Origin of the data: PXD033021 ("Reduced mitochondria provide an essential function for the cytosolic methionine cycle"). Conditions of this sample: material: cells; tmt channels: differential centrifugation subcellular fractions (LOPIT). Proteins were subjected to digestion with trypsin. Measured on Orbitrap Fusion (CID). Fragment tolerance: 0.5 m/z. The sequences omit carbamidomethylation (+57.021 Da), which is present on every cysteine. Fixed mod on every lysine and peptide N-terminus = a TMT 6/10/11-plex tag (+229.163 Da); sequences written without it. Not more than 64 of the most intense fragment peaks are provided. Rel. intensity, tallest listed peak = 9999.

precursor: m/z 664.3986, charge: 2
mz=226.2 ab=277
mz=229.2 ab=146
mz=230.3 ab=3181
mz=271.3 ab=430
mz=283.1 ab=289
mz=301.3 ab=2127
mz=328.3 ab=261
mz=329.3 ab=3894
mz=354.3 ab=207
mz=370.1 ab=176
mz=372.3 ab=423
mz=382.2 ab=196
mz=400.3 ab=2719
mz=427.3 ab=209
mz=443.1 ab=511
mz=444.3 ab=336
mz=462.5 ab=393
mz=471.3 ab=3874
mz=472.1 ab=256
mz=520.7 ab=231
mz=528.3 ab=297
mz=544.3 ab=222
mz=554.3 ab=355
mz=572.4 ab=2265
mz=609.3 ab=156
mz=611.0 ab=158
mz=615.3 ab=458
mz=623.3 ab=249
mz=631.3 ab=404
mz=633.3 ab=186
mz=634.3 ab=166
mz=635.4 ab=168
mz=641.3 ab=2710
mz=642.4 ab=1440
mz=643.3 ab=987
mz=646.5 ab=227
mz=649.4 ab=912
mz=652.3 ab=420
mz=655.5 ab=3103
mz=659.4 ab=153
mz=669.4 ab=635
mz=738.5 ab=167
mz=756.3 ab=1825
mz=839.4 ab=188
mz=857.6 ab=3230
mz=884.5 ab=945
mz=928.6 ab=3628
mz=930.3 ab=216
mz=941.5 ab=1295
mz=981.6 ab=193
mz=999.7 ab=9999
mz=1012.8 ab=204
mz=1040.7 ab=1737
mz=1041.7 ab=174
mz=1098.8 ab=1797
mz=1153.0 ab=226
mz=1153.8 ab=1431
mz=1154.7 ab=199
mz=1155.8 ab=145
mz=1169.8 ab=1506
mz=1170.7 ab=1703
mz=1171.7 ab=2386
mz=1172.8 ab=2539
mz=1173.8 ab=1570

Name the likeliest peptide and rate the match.
1) VAATSPQGVLR - 0.99

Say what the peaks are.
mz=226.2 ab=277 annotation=unknown
mz=229.2 ab=146 annotation=unknown
mz=230.3 ab=3181 annotation=unknown
mz=271.3 ab=430 annotation=y2-NH3
mz=283.1 ab=289 annotation=unknown
mz=301.3 ab=2127 annotation=a1
mz=328.3 ab=261 annotation=unknown
mz=329.3 ab=3894 annotation=b1
mz=354.3 ab=207 annotation=unknown
mz=370.1 ab=176 annotation=unknown
mz=372.3 ab=423 annotation=a2
mz=382.2 ab=196 annotation=unknown
mz=400.3 ab=2719 annotation=b2
mz=427.3 ab=209 annotation=y4-NH3
mz=443.1 ab=511 annotation=unknown
mz=444.3 ab=336 annotation=unknown
mz=462.5 ab=393 annotation=unknown
mz=471.3 ab=3874 annotation=b3
mz=472.1 ab=256 annotation=b3 M+1
mz=520.7 ab=231 annotation=unknown
mz=528.3 ab=297 annotation=unknown
mz=544.3 ab=222 annotation=a4
mz=554.3 ab=355 annotation=unknown
mz=572.4 ab=2265 annotation=b4 or y5
mz=609.3 ab=156 annotation=unknown
mz=611.0 ab=158 annotation=unknown
mz=615.3 ab=458 annotation=unknown
mz=623.3 ab=249 annotation=unknown
mz=631.3 ab=404 annotation=a5
mz=633.3 ab=186 annotation=unknown
mz=634.3 ab=166 annotation=unknown
mz=635.4 ab=168 annotation=unknown
mz=641.3 ab=2710 annotation=b5-H2O
mz=642.4 ab=1440 annotation=b5-H2O M+1
mz=643.3 ab=987 annotation=unknown
mz=646.5 ab=227 annotation=unknown
mz=649.4 ab=912 annotation=unknown
mz=652.3 ab=420 annotation=y6-NH3
mz=655.5 ab=3103 annotation=precursor-H2O++
mz=659.4 ab=153 annotation=b5
mz=669.4 ab=635 annotation=y6
mz=738.5 ab=167 annotation=unknown
mz=756.3 ab=1825 annotation=y7 or b6
mz=839.4 ab=188 annotation=unknown
mz=857.6 ab=3230 annotation=y8
mz=884.5 ab=945 annotation=b7
mz=928.6 ab=3628 annotation=y9
mz=930.3 ab=216 annotation=unknown
mz=941.5 ab=1295 annotation=b8
mz=981.6 ab=193 annotation=y10-H2O
mz=999.7 ab=9999 annotation=y10
mz=1012.8 ab=204 annotation=unknown
mz=1040.7 ab=1737 annotation=b9
mz=1041.7 ab=174 annotation=b9 M+1
mz=1098.8 ab=1797 annotation=unknown
mz=1153.0 ab=226 annotation=unknown
mz=1153.8 ab=1431 annotation=b10
mz=1154.7 ab=199 annotation=b10 M+1
mz=1155.8 ab=145 annotation=unknown
mz=1169.8 ab=1506 annotation=unknown
mz=1170.7 ab=1703 annotation=unknown
mz=1171.7 ab=2386 annotation=unknown
mz=1172.8 ab=2539 annotation=unknown
mz=1173.8 ab=1570 annotation=unknown

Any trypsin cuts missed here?
Missed cleavages: none.

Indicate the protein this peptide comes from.
Clathrin heavy chain (PAPYR_10260, A0ABQ8U846), residues 374 to 384.